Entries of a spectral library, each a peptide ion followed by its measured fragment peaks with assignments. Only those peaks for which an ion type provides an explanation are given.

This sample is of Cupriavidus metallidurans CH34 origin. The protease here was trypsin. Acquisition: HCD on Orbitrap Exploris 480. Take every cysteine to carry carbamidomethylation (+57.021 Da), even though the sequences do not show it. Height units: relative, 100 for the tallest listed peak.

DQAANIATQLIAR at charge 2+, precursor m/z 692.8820
175.120 = 34 y1
226.083 = 14 b2-H2O
227.065 = 16 b2-NH3
244.092 = 91 b2
246.156 = 11 y2
257.125 = 17 AAN internal
315.129 = 56 b3
701.430 = 33 y6
772.466 = 100 y7
885.545 = 40 y8
999.594 = 47 y9
1070.628 = 30 y10
1141.666 = 34 y11
Certainty: secure, 99%

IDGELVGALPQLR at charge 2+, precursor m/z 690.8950
157.133 = 4 AL-CO internal
159.076 = 2 GE-CO internal
173.056 = 4 DG internal
175.119 = 15 y1
185.129 = 3 AL internal
185.165 = 5 LV-CO internal
187.070 = 9 GE internal
201.122 = 7 a2
213.160 = 4 LV internal
226.118 = 5 PQ internal
228.135 = 3 VGA internal
229.118 = 13 b2
242.150 = 3 QL internal
243.132 = 7 EL internal
284.089 = 3 DGE-H2O internal
286.140 = 14 b3
288.204 = 3 y2
300.154 = 12 GEL internal
302.098 = 27 DGE internal
339.203 = 3 LPQ internal
387.186 = 9 a4
397.168 = 7 b4-H2O
415.182 = 34 b4
496.289 = 11 y4-NH3
500.271 = 3 a5
513.314 = 26 y4
528.268 = 3 b5
626.400 = 11 y5
697.433 = 13 y6
754.455 = 100 y7
853.524 = 59 y8
966.606 = 25 y9
1152.664 = 9 y11
1267.698 = 6 y12
Certainty: secure, 99%

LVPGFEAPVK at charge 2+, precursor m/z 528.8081
120.081 = 17 imm. F
127.086 = 11 PG-CO internal
129.102 = 20 y1-H2O
130.086 = 19 y1-NH3
147.113 = 37 y1
155.081 = 33 PG internal
169.097 = 2 AP internal
169.134 = 5 VP-CO internal
177.102 = 2 GF-CO internal
185.165 = 85 a2
197.128 = 5 VP internal
201.086 = 2 EA internal
205.097 = 4 GF internal
213.160 = 20 b2
228.172 = 2 y2-H2O
246.181 = 5 y2
249.124 = 1 FE-CO internal
268.166 = 3 APV internal
277.120 = 3 FE internal
302.150 = 12 PGF internal
325.222 = 3 y3-H2O
334.139 = 4 GFE internal
343.234 = 54 y3
348.155 = 5 FEA internal
405.178 = 4 GFEA internal
414.271 = 29 y4
422.732 = 100 y8 2+
431.192 = 14 PGFE internal
502.229 = 41 PGFEA internal
525.304 = 2 y5-H2O
543.315 = 11 y5
599.283 = 11 PGFEAP internal
690.382 = 24 y6
747.403 = 88 y7
826.448 = 2 y8-H2O
844.456 = 56 y8
Certainty: secure, 99%

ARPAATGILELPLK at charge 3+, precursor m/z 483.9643
183.149 = 27 LP-CO internal
211.119 = 13 b2-NH3
211.144 = 22 LP internal
215.140 = 15 LE-CO internal
228.145 = 11 b2
234.139 = 4 b5 2+
243.134 = 21 LE internal
260.197 = 7 y2
275.659 = 17 b6-H2O 2+
304.169 = 21 b7-H2O 2+
340.188 = 6 ELP internal
357.250 = 100 y3
396.236 = 12 b4
439.276 = 12 a5
467.272 = 22 b5
470.334 = 30 y4
550.308 = 6 b6-H2O
597.345 = 19 a7
599.376 = 27 y5
607.334 = 13 b7-H2O
625.342 = 97 b7
710.429 = 35 a8
712.459 = 47 y6
720.415 = 6 b8-H2O
738.424 = 25 b8
851.508 = 5 b9
Certainty: secure, 99%